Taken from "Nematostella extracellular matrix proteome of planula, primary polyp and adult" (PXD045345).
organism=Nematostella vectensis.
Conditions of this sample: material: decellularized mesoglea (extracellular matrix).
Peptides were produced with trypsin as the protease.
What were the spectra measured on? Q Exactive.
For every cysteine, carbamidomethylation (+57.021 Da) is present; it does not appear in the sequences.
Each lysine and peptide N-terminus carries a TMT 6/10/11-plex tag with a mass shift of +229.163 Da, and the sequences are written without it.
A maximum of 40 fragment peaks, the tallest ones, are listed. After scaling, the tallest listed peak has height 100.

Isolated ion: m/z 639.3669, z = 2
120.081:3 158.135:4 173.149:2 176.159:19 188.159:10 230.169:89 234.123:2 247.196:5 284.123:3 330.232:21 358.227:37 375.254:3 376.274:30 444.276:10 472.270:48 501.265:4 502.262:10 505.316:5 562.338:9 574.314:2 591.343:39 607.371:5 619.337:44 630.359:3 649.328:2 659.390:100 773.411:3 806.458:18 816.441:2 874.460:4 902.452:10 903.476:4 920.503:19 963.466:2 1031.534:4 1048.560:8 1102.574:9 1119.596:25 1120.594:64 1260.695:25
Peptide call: QNFPGEK - very high
Molecular formula: C52[13C]8H94N12[15N]2O16
Share of listed intensity explained: 70%
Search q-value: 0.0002
Protein match: Elongation factor 1 beta central acidic region eukaryote domain-containing protein (NEMVEDRAFT_v1g173281, A7SQR0)
Taxon: Nematostella vectensis
Stretches of unproven order: none
What each peak is: 120.08: immonium F | 230.17: intact tag | 284.12: internal-PGE | 330.23: a1 | 358.23: b1 | 376.27: y1 | 444.28: a2 | 472.27: b2 | 505.32: y2 | 562.34: y3 | 591.34: a3 | 619.34: b3 | 630.36: precursor-H2O(2+) | 659.39: y4 | 773.41: b5 | 806.46: y5 | 874.46: a6 | 902.45: b6 | 903.48: y6-NH3 | 920.50: y6